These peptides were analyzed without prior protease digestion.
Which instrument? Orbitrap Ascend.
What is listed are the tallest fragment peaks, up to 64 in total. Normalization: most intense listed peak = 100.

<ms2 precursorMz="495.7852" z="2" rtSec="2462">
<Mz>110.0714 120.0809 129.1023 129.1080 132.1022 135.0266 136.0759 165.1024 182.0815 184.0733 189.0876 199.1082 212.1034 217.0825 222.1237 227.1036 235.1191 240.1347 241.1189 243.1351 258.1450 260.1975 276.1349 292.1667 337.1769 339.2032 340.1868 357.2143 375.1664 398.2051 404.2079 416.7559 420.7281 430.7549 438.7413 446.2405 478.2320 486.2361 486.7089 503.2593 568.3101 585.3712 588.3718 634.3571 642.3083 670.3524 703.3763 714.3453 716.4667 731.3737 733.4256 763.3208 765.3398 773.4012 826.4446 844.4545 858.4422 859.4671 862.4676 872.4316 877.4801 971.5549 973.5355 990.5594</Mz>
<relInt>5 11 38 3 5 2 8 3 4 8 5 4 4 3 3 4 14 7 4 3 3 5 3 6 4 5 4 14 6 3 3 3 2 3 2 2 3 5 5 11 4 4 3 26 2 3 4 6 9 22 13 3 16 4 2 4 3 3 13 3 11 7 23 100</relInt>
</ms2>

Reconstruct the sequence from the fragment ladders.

Precursor record: m/z 495.7852 | charge 2+ | neutral mass 989.556 Da.

y series, reading in from the C-terminus, initial value water plus a proton (19.018):
y1 132.1022: +113.0844 = L/I
y2 260.1975: +128.0953 = K
y 634.3571: +374.1596 = an open gap
y 733.4256: +99.0685 = V
y 862.4676: +129.0420 = E
Last y -> MH+ (whole peptide): 128.10 = K

The b ions, taken from the N-terminus, build up from a proton (1.007):
b2 258.1450: +257.1377 = a gap that fits E + K, or R + T (order open)
b3 357.2143: +99.0693 = V
b5 568.3101: +211.0958 = a gap that fits N + P (order open)
b6 731.3737: +163.0636 = Y
b7 859.4671: +128.0934 = K
Delta mass, final b ion to full peptide (MH+ minus water): 113.09 = L/I

The steps fix KEV<gap 211.0958>YKL, where a mass stands for residues that they leave open. L is written for L/I.

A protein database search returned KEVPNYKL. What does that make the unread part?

PN accounts for the 211.0958 gap (calc. 211.096).
Peptide mass: 989.555 Da (calculated).

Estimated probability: 0.99
Fragment matches: y1 +L at 132.10, y2 +K at 260.20, y5 +PNY at 634.36, y6 +V at 733.43, y7 +E at 862.47, b2 +KE at 258.15, b3 +V at 357.21, b5 +PN at 568.31, b6 +Y at 731.37, b7 +K at 859.47, y7-H2O at 844.45, b2-H2O at 240.13, b2-NH3 at 241.12, b3-H2O at 339.20, b3-NH3 at 340.19, b6-NH3 at 714.35, a6 at 703.38, p at 990.56, internal PNY at 375.17, internal PNYK at 503.26, Y immonium at 136.08